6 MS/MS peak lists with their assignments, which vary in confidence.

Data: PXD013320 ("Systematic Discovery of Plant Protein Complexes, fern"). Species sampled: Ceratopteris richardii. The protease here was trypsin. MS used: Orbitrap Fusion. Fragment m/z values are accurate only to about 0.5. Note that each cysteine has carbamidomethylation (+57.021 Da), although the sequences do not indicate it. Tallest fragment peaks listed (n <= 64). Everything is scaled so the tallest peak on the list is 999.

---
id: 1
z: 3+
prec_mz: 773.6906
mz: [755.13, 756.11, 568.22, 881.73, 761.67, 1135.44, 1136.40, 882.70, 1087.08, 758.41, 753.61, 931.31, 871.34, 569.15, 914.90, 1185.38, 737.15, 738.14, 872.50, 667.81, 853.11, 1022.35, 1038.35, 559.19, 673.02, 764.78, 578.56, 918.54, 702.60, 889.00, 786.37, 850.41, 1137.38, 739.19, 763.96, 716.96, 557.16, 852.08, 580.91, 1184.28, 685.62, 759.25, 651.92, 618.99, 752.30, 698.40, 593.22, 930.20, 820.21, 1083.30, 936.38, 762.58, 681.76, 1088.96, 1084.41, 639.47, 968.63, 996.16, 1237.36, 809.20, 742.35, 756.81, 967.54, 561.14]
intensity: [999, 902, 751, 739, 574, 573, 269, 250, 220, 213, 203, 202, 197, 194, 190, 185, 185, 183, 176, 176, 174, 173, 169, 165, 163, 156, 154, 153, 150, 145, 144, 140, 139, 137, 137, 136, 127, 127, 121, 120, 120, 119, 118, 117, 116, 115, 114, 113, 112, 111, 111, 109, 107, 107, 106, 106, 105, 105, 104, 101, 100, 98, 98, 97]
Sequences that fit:
1) TGGNQVPEMFTPANTAIYEEK with a sodium ion in place of a proton (+21.982 Da); the site is not settled [90%]
Observed mass: 2318.050 Da
Marked peaks: 752.30 -> y6, 967.54 -> y8, 1038.35 -> y9, 1135.44 -> y10, 618.99 -> y11^2+, 881.73 -> y15^2+, 931.31 -> y16^2+, 557.16 -> b6, 936.38 -> b9, 1083.30 -> b10, 1184.28 -> b11, 1022.35 -> b19^2+, 1087.08 -> b20^2+, 568.22 -> y4 or y10^2+, 1136.40 -> y10 M+1

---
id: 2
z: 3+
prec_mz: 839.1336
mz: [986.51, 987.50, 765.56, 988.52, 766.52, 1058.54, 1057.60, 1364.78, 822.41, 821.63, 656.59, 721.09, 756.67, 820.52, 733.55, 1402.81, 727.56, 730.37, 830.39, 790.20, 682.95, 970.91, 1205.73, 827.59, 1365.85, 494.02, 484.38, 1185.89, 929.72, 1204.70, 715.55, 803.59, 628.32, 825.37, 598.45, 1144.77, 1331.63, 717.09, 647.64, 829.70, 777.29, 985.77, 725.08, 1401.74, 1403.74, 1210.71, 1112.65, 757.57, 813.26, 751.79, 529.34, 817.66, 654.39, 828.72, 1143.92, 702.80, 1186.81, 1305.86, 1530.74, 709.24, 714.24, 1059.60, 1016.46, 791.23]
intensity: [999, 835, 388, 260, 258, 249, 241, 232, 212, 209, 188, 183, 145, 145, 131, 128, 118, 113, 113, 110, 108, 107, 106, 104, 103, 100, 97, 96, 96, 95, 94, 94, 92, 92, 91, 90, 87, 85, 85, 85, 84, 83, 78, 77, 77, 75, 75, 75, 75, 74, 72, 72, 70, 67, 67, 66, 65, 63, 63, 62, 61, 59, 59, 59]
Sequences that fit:
1) GVKIVKGTVATGFESDASGHVNLVK picked at isotope +2 [65%]
Observed mass: 2514.379 Da (M+2 peak)
Marked peaks: 628.32 -> y12^2+, 1402.81 -> y13, 730.37 -> y14^2+, 1058.54 -> y21^2+, 790.20 -> b24^3+, 765.56 -> b8-H2O, 1403.74 -> y13 M+1

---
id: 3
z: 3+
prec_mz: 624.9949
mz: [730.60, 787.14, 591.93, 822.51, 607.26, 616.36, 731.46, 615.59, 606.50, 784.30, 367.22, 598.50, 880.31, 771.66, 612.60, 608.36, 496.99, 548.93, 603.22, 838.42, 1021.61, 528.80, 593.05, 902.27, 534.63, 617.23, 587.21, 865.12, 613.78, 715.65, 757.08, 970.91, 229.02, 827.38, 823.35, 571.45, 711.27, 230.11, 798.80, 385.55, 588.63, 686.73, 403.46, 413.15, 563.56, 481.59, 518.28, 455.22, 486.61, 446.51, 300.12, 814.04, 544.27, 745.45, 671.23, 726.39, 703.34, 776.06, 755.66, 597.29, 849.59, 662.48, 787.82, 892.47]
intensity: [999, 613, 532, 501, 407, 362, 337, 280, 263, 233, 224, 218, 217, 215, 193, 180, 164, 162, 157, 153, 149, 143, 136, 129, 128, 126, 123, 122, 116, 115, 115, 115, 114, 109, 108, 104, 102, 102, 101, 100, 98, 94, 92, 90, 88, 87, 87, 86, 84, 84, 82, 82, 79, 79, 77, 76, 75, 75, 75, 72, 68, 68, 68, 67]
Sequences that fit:
1) LDAISQFSTPIAVHMNK picked at isotope +1 [99%]
Formula: C83H134N22O25S; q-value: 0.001; Observed mass: 1871.963 Da (M+1 peak); Stretches of unproven order: Q6-T9, P10-K17
Marked peaks: 455.22 -> y8^2+, 686.73 -> y12^2+, 730.60 -> y13^2+, 787.14 -> y14^2+, 822.51 -> y15^2+, 880.31 -> y16^2+, 229.02 -> b2, 300.12 -> b3, 413.15 -> b4, 892.47 -> y8-NH3, 587.21 -> y16^3+ or b11^2+

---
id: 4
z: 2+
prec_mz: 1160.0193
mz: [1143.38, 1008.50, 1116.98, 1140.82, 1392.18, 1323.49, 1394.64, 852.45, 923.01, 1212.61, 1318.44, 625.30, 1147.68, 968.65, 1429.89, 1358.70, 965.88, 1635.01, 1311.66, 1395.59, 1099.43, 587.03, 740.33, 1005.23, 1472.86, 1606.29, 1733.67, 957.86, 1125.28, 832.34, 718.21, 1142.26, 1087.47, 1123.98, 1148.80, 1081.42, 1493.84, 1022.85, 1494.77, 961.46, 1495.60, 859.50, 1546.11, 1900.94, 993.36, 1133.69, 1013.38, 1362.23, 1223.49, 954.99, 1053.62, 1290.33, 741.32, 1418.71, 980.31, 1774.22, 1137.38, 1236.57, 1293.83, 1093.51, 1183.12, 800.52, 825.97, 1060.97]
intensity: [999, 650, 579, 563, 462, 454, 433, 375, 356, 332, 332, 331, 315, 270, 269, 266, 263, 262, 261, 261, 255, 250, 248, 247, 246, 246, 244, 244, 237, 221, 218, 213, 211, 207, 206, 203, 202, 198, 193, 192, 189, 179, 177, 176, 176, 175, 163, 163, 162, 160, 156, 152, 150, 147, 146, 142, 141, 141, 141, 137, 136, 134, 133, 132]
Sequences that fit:
1) TSDDMLYVASEVGVLNM(ox)DESK [85%]
Formula: C96H155N23O39S2; Observed mass: 2318.024 Da; Stretches of unproven order: T1-D4, M5-Y7, G13-V14, L15-N16, M17-K21
Marked peaks: 625.30 -> y5, 852.45 -> y7, 1008.50 -> y9, 1236.57 -> y11, 1323.49 -> y12, 1394.64 -> y13, 1493.84 -> y14, 1900.94 -> y17, 1212.61 -> b11, 1311.66 -> b12, 1395.59 -> y13 M+1, 1494.77 -> y14 M+1

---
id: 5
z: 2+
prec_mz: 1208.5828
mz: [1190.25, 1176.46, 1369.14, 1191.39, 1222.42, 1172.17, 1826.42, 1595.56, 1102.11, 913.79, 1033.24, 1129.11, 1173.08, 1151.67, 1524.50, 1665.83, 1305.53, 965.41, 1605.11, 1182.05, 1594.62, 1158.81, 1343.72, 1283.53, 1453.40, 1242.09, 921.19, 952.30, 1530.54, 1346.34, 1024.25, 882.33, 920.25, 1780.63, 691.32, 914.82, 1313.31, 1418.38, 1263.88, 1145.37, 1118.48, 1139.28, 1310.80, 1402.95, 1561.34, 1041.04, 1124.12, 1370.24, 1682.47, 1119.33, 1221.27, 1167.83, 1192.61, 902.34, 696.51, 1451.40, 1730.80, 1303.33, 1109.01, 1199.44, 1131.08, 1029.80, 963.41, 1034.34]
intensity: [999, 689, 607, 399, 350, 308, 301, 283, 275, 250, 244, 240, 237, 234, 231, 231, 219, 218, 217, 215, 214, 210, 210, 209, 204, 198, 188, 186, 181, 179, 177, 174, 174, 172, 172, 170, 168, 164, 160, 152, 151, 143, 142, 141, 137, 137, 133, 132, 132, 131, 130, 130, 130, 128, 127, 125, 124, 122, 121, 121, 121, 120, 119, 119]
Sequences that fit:
1) YPTTGTEALLM(ox)GMLTEGTSQAAR picked at isotope +1 [40%]
2) FGQGEASSAGAAQSSVDRLHGPMR [10%]
More than one peptide fits the precursor and some of the fragments.
Observed mass: 2415.151 Da (M+1 peak)
Marked peaks for the leading candidate: 920.25 -> y9, 1033.24 -> y10, 1221.27 -> y12, 1594.62 -> y15, 1665.83 -> y16, 902.34 -> y9-H2O, 1176.46 -> b11-H2O, 1034.34 -> y10 M+1

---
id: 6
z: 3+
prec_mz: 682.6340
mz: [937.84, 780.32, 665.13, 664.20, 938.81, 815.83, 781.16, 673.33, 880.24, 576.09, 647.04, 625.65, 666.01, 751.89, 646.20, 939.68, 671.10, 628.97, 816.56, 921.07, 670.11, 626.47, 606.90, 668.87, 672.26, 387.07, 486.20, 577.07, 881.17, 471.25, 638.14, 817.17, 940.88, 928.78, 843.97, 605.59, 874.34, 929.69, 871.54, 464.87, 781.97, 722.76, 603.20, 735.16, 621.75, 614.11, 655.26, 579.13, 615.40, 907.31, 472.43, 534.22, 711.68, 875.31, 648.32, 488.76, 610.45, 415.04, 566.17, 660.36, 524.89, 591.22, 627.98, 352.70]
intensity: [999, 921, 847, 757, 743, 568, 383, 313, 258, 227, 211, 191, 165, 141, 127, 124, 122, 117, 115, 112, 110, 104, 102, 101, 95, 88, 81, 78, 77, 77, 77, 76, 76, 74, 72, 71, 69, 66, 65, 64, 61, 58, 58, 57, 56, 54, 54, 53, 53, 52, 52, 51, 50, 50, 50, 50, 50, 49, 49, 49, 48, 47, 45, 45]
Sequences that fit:
1) AVDEAGCDWIHVDVMDGR picked at isotope +1 [99%]
Formula: C85H129N25O30S2; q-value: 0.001; Observed mass: 2044.880 Da (M+1 peak); Stretches of unproven order: A1-V2, C7-R18
Marked peaks: 751.89 -> y12^2+, 780.32 -> y13^2+, 815.83 -> y14^2+, 880.24 -> y15^2+, 937.84 -> y16^2+, 625.65 -> y16^3+, 415.04 -> b4, 486.20 -> b5